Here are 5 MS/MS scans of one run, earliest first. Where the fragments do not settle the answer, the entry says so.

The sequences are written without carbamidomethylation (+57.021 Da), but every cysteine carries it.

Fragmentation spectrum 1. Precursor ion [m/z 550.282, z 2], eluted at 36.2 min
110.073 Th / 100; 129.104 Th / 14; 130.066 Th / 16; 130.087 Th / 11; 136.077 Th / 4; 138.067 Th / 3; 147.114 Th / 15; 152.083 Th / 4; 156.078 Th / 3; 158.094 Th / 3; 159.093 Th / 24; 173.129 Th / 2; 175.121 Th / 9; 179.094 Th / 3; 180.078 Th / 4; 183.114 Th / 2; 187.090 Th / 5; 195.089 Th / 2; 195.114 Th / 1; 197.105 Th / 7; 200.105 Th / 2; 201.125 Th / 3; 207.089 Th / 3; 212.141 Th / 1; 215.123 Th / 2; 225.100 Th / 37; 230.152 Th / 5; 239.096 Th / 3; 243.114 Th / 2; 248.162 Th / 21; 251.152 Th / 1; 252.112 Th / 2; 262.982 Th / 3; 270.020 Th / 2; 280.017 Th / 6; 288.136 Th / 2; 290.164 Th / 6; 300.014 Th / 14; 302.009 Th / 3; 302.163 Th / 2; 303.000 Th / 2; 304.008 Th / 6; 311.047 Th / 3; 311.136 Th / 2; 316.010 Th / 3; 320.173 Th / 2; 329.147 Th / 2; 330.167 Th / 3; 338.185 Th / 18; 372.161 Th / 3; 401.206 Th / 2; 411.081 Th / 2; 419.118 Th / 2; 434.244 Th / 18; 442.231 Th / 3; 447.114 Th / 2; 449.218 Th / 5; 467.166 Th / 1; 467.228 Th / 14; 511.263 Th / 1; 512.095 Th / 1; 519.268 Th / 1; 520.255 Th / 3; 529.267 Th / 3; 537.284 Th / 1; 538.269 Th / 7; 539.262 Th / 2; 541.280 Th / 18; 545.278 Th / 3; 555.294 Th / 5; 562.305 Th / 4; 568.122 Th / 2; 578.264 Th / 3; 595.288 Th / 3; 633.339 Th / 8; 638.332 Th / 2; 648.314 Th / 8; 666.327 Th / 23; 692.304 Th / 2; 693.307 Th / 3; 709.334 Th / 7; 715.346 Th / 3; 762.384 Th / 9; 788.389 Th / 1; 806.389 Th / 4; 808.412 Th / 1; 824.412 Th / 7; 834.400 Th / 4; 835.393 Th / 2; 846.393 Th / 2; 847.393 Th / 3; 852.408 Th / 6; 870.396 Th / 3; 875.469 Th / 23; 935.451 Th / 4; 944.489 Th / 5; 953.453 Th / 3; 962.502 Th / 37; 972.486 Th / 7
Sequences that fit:
  HSLEAQWTK	99%
Chemical formula: C49H74N14O15
Share of listed intensity explained: 72%
Organism: Homo sapiens
Order not fixed by the main ion series: none
Peak labels: imm. H (110.07); y1-H2O (129.10); y1-NH3 (130.09); y1 (147.11); imm. W (159.09); internal SL-CO (173.13); internal SL-H2O (183.11); a2 (197.11); internal AQ (200.11); internal SL (201.13); b2-H2O (207.09); b2 (225.10); y2-H2O (230.15); y2 (248.16); internal WT (288.14); internal EAQ-H2O (311.14); b3-H2O (320.17); internal EAQ (329.15); internal SLE (330.17); b3 (338.19); internal SLEA (401.21); y3 (434.24); internal LEAQ (442.23); b4-H2O (449.22); b4 (467.23); b5-H2O (520.26); b5 (538.27); prec-H2O++ (541.28); y4-NH3 (545.28); y4 (562.31); y5 (633.34); a6 (638.33); b6-H2O (648.31); b6 (666.33); y6 (762.38); a7 (824.41); b7-H2O (834.40); b7 (852.41); y7 (875.47); b8-H2O (935.45); y8-H2O (944.49); b8 (953.45); y8 (962.50)

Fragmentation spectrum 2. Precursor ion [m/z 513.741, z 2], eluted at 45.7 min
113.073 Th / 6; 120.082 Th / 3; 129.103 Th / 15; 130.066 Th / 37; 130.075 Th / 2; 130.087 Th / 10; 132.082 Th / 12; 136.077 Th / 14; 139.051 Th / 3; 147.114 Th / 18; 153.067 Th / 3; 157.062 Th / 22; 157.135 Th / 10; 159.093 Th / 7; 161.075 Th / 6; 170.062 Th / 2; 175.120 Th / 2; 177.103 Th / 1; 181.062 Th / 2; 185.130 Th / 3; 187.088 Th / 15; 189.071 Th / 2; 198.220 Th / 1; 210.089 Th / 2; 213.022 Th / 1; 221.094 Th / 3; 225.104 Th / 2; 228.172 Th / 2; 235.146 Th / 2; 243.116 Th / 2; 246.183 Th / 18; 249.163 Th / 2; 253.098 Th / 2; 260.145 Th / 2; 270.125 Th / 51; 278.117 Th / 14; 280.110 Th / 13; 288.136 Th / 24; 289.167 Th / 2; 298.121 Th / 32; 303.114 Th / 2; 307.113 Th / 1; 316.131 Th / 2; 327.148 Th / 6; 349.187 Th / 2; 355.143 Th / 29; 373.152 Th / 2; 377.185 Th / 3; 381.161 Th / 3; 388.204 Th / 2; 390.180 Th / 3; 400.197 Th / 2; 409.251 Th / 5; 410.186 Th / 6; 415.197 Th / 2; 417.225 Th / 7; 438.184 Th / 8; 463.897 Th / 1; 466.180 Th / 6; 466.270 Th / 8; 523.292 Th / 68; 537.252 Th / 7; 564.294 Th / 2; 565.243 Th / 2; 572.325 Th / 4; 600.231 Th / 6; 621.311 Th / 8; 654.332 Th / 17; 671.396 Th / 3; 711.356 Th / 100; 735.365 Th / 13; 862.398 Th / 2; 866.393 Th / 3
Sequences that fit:
  EWGMGGYVK	99%
Chemical formula: C47H67N11O13S
Share of listed intensity explained: 58%
Organism: Homo sapiens
Order not fixed by the main ion series: E1-W2
Peak labels: y1-H2O (129.10); y1-NH3 (130.09); imm. Y (136.08); y1 (147.11); imm. W (159.09); internal GM-CO (161.08); internal GM (189.07); internal GY (221.09); y2-H2O (228.17); y2 (246.18); internal GGY (278.12); a2 (288.14); b2-H2O (298.12); internal GMGG (303.11); b2 (316.13); b3-H2O (355.14); b3 (373.15); internal GGYV (377.19); y3 (409.25); y4 (466.27); y5 (523.29); b6-H2O (600.23); y6 (654.33); y7 (711.36)

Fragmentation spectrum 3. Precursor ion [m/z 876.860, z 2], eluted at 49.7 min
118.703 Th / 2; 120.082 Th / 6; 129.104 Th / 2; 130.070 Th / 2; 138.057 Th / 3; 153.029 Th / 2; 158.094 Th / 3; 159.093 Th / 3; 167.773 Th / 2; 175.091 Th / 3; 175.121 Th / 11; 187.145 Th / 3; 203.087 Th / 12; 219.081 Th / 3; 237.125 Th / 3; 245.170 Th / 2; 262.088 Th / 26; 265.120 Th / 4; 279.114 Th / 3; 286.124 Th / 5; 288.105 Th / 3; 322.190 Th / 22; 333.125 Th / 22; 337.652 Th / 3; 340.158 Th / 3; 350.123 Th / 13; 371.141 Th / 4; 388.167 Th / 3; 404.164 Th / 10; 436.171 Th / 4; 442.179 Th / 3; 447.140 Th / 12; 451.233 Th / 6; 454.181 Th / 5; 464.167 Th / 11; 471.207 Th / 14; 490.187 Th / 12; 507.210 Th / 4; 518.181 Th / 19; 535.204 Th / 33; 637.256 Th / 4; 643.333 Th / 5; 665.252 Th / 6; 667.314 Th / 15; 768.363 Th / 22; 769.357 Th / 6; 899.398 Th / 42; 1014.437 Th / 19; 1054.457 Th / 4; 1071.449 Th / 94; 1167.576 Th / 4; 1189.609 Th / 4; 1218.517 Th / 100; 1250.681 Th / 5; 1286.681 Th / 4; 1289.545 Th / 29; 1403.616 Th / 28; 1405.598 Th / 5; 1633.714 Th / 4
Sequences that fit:
  MAM[Oxidation]NAFGDMTSEEFR	80%
  M[Oxidation]AMNAFGDMTSEEFR	20%
The site of the modification is ambiguous.
Organism: Homo sapiens
Peak labels (best match): imm. F (120.08); y1-NH3 (158.09); a2 (175.09); y1 (175.12); b2 (203.09); internal AM[Oxidation] (219.08); internal M[Oxidation]N (262.09); b3-CH4SO (286.12); y2 (322.19); internal AM[Oxidation]N (333.13); b3 (350.12); internal AM[Oxidation]NA (404.16); a4 (436.17); b4-NH3 (447.14); y3 (451.23); b4 (464.17); b5-CH4SO (471.21); a5 (507.21); b5-NH3 (518.18); b5 (535.20); b6-NH3 (665.25); y5 (667.31); y6 (768.36); y7 (899.40); y8 (1014.44); y9 (1071.45); y10 (1218.52)

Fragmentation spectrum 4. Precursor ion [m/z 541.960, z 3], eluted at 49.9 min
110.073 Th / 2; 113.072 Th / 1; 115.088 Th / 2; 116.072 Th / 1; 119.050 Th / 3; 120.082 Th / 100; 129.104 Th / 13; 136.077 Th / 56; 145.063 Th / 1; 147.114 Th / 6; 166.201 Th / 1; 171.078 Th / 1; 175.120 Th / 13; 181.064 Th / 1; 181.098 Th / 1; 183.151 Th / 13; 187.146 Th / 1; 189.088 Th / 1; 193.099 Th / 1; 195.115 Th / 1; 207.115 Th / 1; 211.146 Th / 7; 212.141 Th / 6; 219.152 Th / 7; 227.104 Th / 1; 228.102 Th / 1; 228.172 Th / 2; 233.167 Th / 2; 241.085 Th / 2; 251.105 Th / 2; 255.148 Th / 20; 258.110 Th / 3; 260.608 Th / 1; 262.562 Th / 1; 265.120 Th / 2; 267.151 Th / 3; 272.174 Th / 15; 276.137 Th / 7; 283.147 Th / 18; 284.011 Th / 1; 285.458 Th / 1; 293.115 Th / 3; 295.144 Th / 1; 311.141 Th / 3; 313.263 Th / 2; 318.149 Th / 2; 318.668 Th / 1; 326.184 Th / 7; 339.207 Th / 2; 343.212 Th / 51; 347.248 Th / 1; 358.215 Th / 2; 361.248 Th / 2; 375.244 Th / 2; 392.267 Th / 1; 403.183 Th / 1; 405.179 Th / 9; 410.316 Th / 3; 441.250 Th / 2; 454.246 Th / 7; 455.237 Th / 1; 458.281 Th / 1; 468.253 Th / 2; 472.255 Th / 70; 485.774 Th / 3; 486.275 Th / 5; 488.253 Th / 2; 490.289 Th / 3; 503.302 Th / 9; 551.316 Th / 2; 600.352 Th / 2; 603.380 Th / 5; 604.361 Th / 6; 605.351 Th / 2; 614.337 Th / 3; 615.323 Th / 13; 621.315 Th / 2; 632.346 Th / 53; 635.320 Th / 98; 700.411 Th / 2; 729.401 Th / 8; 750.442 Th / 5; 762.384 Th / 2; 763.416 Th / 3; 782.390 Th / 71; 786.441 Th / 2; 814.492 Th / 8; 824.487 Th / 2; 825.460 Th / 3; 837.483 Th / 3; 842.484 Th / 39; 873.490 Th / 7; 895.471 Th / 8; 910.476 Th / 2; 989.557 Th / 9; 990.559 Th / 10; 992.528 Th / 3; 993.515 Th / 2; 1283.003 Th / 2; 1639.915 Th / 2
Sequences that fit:
  KVFQEPLFYEAPR	99%
Chemical formula: C78H114N18O20
Share of listed intensity explained: 83%
Organism: Homo sapiens
Order not fixed by the main ion series: K1-V2
Peak labels: imm. F (120.08); imm. Y (136.08); y1 (175.12); b2-NH3 (211.15); internal EP (227.10); b2 (228.17); y2-NH3 (255.15); internal QE (258.11); internal YE-CO (265.12); y2 (272.17); internal FQ (276.14); internal FY-CO (283.15); internal YE (293.12); internal FY (311.14); y3-NH3 (326.18); y3 (343.21); a3 (347.25); b3-NH3 (358.22); b3 (375.24); internal FQE (405.18); y4-H2O (454.25); internal QEPL (468.25); y4 (472.26); b4-NH3 (486.28); y8-NH3++ (488.25); b4 (503.30); b5-H2O (614.34); b5-NH3 (615.32); b5 (632.35); y5 (635.32); b6 (729.40); y6 (782.39); a7 (814.49); b7-NH3 (825.46); b7 (842.48); y7 (895.47); b8 (989.56); b8 M+1 (990.56); y8 (992.53)

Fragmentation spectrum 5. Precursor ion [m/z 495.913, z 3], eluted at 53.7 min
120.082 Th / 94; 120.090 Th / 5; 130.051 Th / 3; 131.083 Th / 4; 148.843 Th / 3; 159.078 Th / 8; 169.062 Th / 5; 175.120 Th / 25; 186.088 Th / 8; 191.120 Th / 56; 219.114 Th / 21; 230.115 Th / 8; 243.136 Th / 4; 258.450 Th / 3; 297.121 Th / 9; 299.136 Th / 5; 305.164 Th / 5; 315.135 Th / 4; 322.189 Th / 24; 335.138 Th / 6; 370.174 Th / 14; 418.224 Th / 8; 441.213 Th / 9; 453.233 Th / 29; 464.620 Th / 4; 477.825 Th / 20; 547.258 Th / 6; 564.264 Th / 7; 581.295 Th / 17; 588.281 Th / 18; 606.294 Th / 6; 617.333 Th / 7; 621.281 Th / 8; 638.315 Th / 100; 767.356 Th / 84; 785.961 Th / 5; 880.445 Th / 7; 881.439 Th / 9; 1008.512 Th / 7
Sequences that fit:
  AFSATGALEGQMFR	99%
Chemical formula: C65H100N18O20S
Share of listed intensity explained: 83%
Order not fixed by the main ion series: A1-F2, S3-T5, G6-A7
Peak labels: imm. F (120.08); internal SA-CO (131.08); internal SA (159.08); y1 (175.12); internal GQ (186.09); a2 (191.12); b2 (219.11); internal ATG (230.12); internal LE (243.14); internal EGQ-H2O (297.12); y2-NH3 (305.16); internal EGQ (315.14); y2 (322.19); y3 (453.23); y4-NH3 (564.26); y4 (581.30); b7-H2O (588.28); b7 (606.29); y5-NH3 (621.28); y5 (638.32); y6 (767.36); y7 (880.45); y9 (1008.51)

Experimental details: Sample: Homo sapiens. The fragmentation method was HCD.